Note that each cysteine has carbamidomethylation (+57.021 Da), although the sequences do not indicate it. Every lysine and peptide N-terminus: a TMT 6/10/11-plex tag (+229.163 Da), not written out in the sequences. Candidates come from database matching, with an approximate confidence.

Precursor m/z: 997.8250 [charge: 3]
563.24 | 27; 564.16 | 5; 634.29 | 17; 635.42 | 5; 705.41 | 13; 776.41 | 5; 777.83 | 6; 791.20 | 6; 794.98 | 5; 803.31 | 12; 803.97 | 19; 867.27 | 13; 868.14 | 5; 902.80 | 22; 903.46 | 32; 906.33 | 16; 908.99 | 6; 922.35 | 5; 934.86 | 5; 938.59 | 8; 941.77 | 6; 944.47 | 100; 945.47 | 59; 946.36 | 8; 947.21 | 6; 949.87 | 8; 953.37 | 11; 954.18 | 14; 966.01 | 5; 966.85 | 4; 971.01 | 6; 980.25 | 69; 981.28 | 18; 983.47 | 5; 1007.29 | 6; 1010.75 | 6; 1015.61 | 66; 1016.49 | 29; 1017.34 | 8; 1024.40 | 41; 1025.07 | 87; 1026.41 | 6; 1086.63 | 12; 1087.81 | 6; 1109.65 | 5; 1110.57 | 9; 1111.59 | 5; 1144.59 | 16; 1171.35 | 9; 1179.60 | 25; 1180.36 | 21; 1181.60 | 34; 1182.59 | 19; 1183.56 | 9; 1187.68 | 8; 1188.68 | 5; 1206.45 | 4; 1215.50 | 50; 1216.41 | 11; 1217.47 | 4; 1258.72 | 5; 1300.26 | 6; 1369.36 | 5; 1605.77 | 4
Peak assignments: 563.24: y6, 634.29: y7, 705.41: y8, 776.41: y9, 944.47: y11, 1015.61: y12, 1086.63: y13, 1187.68: y14, 1258.72: y15, 906.33: y20^2, 941.77: y21^2, 791.20: b5, 1110.57: b7, 1181.60: b8, 1605.77: b12, 902.80: b14^2, 1024.40: b17^2, 1179.60: b21^2, 1215.50: b22^2, 980.25: b16-H2O^2, 953.37: b15^2 or a6, 564.16: y6 13C, 635.42: y7 13C, 945.47: y11 13C, 1016.49: y12 13C, 1087.81: y13 13C, 1111.59: b7 13C, 1182.59: b8 13C, 1188.68: y14 13C
Proposed sequence: QM[Oxidation]ATNW[Trp->Kynurenin]EAPQQAQATAAPAAAAPAPAAH
Certainty: 85%
Competing matches: none
Modified residues: oxidation on M2 and oxidation to kynurenine on W6 | Calculated monoisotopic mass: 2990.4508 Da | Precursor error: +0.8 ppm | Intensity explained: 63% | Backbone bonds with an ion: 13 of 27 | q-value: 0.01 | Observed mass: 2990.453 Da

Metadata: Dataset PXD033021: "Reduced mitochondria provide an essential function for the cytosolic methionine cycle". The sample material stems from Paratrimastix pyriformis. Conditions of this sample: material: cells; tmt channels: differential centrifugation subcellular fractions (LOPIT). Digestion enzyme: trypsin. Spectra were acquired by CID fragmentation; the instrument was Orbitrap Fusion. Fragments were measured at unit resolution, so match them within 0.5 m/z.